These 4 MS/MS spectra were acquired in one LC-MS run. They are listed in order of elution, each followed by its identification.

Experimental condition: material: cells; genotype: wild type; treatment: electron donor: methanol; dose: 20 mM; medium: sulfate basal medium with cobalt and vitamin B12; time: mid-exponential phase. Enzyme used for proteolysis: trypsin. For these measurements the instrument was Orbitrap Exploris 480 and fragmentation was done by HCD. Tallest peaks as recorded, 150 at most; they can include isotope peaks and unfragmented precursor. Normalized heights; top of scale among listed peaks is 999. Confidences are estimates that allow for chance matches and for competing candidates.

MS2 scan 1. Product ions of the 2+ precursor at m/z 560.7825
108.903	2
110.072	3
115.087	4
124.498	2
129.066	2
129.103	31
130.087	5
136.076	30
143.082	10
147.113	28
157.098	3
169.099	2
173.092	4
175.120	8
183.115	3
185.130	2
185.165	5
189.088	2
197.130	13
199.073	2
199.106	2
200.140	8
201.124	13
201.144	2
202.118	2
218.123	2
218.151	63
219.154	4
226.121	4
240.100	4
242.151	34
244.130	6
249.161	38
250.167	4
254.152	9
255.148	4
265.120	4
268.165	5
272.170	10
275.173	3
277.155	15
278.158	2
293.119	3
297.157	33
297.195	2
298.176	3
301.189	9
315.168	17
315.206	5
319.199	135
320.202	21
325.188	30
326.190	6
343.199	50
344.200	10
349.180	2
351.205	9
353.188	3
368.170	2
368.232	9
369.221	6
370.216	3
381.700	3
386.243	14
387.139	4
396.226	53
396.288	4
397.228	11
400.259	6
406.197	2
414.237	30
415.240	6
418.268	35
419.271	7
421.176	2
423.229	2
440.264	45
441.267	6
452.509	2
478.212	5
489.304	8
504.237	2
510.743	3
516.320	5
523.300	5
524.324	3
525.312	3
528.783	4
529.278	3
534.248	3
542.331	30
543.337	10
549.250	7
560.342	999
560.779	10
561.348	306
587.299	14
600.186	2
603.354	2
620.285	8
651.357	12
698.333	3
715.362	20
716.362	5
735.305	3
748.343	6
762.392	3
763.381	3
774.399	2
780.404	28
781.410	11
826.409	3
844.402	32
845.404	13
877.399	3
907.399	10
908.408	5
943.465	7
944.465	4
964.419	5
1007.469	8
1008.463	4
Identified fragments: 175.120: y1+ +R | 272.170: y2+ +P | 440.264: y4+ +PA | 587.299: y5+ +M(ox) | 715.362: y6+ +Q | 844.402: y7+ +E | 1007.469: y8+ +Y | 504.237: y8++ | 277.155: b2+ +LY | 406.197: b3+ +E | 255.148: y2-NH3+ | 523.300: y5-CH4SO+ | 651.357: y6-CH4SO+ | 698.333: y6-NH3+ | 780.404: y7-CH4SO+ | 943.465: y8-CH4SO+ | 249.161: a2+ | 528.783: prec-CH4SO++ | 560.779: prec++ | 421.176: internal YEQ | 136.076: immonium Y | 250.167: a2+ isotope | 278.158: b2+ isotope | 441.267: y4+ isotope | 716.362: y6+ isotope | 781.410: y7-CH4SO+ isotope | 845.404: y7+ isotope | 944.465: y8-CH4SO+ isotope | 1008.463: y8+ isotope
Best match: LYEQM(ox)PAPR, probability 99%
Calculated mass: 1119.5383 Da | Precursor mass error: +10.8 ppm | Protein: NADH-quinone oxidoreductase subunit B (nuoB, A0A4P6HM08)
Likely co-fragmented peptide: GVSEQAAGMDR, 2+, precursor 560.76. Ions: 157.098: b2+ | 244.130: b3+ | 478.212: y4+ | 549.250: y5+ | 620.285: y6+ | 748.343: y7+ | 964.419: y9+

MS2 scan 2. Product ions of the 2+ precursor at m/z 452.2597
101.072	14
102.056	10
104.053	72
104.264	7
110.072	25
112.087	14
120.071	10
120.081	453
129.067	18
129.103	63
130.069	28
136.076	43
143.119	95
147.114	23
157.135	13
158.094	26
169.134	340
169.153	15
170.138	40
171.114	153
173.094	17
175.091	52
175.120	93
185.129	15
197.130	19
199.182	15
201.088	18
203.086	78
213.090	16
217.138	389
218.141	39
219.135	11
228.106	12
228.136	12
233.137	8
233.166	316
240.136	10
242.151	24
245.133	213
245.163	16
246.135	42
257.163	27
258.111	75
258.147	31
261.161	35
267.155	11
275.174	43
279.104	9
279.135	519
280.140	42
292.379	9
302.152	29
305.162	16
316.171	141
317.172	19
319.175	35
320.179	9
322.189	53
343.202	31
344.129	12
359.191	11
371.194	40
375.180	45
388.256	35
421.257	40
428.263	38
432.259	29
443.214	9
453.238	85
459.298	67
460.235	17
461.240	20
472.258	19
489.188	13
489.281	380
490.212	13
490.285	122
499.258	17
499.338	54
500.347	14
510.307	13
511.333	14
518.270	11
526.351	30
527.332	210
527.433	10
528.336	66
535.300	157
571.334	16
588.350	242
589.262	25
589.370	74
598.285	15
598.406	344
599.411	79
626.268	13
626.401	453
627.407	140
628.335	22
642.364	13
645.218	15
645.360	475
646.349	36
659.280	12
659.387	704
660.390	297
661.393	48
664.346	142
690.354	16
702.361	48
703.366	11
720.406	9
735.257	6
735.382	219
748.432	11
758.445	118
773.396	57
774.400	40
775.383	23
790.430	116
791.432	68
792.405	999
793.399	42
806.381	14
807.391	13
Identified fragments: 175.120: y1+ +R | 319.175: y3+ +SG | 432.259: y4+ +L | 489.281: y5+ +G | 588.350: y6+ +V | 659.387: y7+ +A | 790.430: y8+ +M | 245.133: b2+ +LM | 316.171: b3+ +A | 472.258: b5+ +VG | 158.094: y1-NH3+ | 642.364: y7-NH3+ | 773.396: y8-NH3+ | 217.138: a2+ | 228.136: internal AVG | 240.136: internal GLS-H2O | 258.147: internal GLS | 104.053: immonium M | 112.087: immonium R-NH3 | 218.141: a2+ isotope | 246.135: b2+ isotope | 317.172: b3+ isotope | 320.179: y3+ isotope | 490.285: y5+ isotope | 660.390: y7+ isotope | 661.393: y7+ 2nd isotope | 774.400: y8-NH3+ isotope | 791.432: y8+ isotope
Best match: LMAVGLSGR, probability 99%
Calculated mass: 902.5008 Da | Precursor mass error: +4.5 ppm | Protein: Alpha-2-macroglobulin (C3Y92_07020, A0A4P6HJG3)
Likely co-fragmented peptide: IGAENVFR, 2+, precursor 453.25. Ions: 171.114: b2+ | 242.151: b3+ | 322.189: y2+ | 371.194: b4+ | 421.257: y3+ | 535.300: y4+ | 664.346: y5+ | 735.382: y6+ | 792.405: y7+

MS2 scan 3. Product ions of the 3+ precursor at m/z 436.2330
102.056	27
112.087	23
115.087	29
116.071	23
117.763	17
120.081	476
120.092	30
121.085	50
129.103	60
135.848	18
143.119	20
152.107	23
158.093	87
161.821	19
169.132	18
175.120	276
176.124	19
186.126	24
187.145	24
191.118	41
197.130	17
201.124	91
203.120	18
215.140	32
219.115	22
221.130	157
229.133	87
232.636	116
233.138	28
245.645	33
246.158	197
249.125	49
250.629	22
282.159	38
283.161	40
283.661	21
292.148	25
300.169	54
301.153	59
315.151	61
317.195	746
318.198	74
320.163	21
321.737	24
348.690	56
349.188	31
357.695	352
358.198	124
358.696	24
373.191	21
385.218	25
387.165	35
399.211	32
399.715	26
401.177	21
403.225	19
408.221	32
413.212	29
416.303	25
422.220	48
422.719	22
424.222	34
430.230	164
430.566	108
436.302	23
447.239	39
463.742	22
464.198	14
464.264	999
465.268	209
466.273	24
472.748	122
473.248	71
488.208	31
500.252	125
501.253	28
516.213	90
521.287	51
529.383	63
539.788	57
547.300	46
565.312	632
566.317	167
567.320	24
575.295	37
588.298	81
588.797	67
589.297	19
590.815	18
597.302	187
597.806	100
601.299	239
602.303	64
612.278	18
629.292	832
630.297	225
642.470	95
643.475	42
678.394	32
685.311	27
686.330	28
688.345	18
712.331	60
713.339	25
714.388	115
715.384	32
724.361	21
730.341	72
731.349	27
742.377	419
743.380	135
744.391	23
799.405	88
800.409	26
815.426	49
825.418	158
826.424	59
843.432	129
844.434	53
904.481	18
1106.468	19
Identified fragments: 175.120: y1+ +R | 246.158: y2+ +A | 317.195: y3+ +A | 464.264: y4+ +F | 232.636: y4++ | 565.312: y5+ +T | 283.161: y5++ | 678.394: y6+ +L | 539.788: y9++ +RDE | 597.302: y10++ +D | 385.218: b3+ +LDR | 500.252: b4+ +D | 250.629: b4++ | 629.292: b5+ +E | 315.151: b5++ | 742.377: b6+ +L | 843.432: b7+ +T | 422.220: b7++ | 158.093: y1-NH3+ | 229.133: y2-NH3+ | 300.169: y3-NH3+ | 447.239: y4-NH3+ | 547.300: y5-H2O+ | 588.298: y10-H2O++ | 724.361: b6-H2O+ | 825.418: b7-H2O+ | 413.212: b7-H2O++ | 201.124: a2+ | 601.299: a5+ | 815.426: a7+ | 430.230: prec-H2O+++ | 187.145: internal LT-CO | 191.118: internal FA-CO | 197.130: internal LT-H2O | 215.140: internal LT | 219.115: internal FA | 221.130: internal TF-CO | 249.125: internal TF | 320.163: internal TFA | 387.165: internal DRD | 102.056: immonium E | 112.087: immonium R-NH3 | 120.081: immonium F | 121.085: immonium F isotope | 176.124: y1+ isotope | 233.138: y4++ isotope | 283.661: y5++ isotope | 318.198: y3+ isotope | 422.719: b7++ isotope | 430.566: prec-H2O+++ isotope | 465.268: y4+ isotope | 466.273: y4+ 2nd isotope | 501.253: b4+ isotope | 566.317: y5+ isotope | 567.320: y5+ 2nd isotope | 588.797: y10-H2O++ isotope | 589.297: y10-H2O++ 2nd isotope | 597.806: y10++ isotope | 602.303: a5+ isotope | 630.297: b5+ isotope | 743.380: b6+ isotope | 826.424: b7-H2O+ isotope | 844.434: b7+ isotope
Best match: LDRDELTFAAR, probability 99%
Calculated mass: 1305.6677 Da | Precursor mass error: +7.2 ppm | Protein: Uncharacterized protein (C3Y92_18460, A0A4V0YRA4)

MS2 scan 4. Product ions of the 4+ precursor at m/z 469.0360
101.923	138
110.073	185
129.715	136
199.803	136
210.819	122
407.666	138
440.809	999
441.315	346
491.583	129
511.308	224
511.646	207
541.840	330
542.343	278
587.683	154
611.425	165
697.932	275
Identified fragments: 611.425: y5+ | 440.809: y7++ +LR | 541.840: y9++ +SD | 697.932: y12++ +QAI | 511.308: y13+++ +H | 110.073: immonium H | 441.315: y7++ isotope | 511.646: y13+++ isotope | 542.343: y9++ isotope
Best match: LDLHQAISDLRPLLIR, probability 90%
Calculated mass: 1872.0945 Da | Precursor mass error: +10.9 ppm | Protein: Ribonuclease P protein component (rnpA, A0A4P6HTD7)